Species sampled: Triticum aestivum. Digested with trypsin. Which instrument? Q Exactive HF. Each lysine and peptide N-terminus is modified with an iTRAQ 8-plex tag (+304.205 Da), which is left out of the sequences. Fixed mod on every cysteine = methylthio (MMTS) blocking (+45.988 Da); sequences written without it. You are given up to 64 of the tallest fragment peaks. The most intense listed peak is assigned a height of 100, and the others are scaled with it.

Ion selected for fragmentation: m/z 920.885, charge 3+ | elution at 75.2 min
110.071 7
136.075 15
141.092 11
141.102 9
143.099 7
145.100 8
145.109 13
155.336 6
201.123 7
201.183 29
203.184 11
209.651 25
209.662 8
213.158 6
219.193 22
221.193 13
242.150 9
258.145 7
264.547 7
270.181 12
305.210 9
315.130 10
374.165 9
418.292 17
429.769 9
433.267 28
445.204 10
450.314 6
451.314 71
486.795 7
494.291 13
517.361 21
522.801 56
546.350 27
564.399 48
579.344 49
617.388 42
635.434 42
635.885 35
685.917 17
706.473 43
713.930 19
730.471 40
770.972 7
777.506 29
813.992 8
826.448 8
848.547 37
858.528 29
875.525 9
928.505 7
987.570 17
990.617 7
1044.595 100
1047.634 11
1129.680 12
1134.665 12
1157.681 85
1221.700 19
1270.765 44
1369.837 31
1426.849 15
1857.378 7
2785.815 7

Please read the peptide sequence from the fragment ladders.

Since the precursor at m/z 920.885 has charge 3+, its neutral mass is 2759.633 Da.

y ladder, read from the C-terminal end, beginning with water plus a proton (19.018):
y1 451.314: +432.296 = K(+304.21)
y2 564.399: +113.085 = L/I
y3 635.434: +71.035 = A
y4 706.473: +71.039 = A
y5 777.506: +71.033 = A
y6 848.547: +71.041 = A
y8 990.617: +142.070 = perhaps A + A
y9 1047.634: +57.017 = G
y10 1134.665: +87.031 = S
y11 1221.700: +87.035 = S
From the end of the y ladder to the whole peptide (MH+): 1538.94 = a gap that this step does not resolve

Beginning at a proton (1.007), read the b ions from the N-terminus:
b1 433.267: +432.260 = Q with the terminal +304.21
b2 546.350: +113.083 = L/I
b3 617.388: +71.038 = A
b4 730.471: +113.083 = L/I
b5 858.528: +128.057 = Q
b6 987.570: +129.042 = E
b7 1044.595: +57.025 = G
b8 1157.681: +113.086 = L/I
b9 1270.765: +113.084 = L/I
b10 1369.837: +99.072 = V
b11 1426.849: +57.012 = G

Across the two ladders, b 1426.849 to the complement of y 1221.700: 113.10 = L/I

Combined: QLALQEGLLVGLSSG(142.070 Da)AAAALK. These steps give only the mass of each gap. L stands for leucine or isoleucine, which have the same mass.

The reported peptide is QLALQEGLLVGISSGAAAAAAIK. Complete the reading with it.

142.070 = AA (calculated 142.074)
Whole peptide: calculated 2759.637 Da, measured 2759.633.

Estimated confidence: almost certain, 99%
Explained peaks:
internal IS 201.123
internal LV 213.158
internal LQ 242.150
internal GIS 258.145
internal LVG 270.181
cleaved tag 305.210
internal QEG 315.130
b1 433.267
y1 451.314
b2 546.350
y2 564.399
b3 617.388
y3 635.434
y4 706.473
b4 730.471
y5 777.506
y6 848.547
b5 858.528
b6 987.570
y8 990.617
b7 1044.595
y9 1047.634
a8 1129.680
y10 1134.665
b8 1157.681
y11 1221.700
b9 1270.765
b10 1369.837
b11 1426.849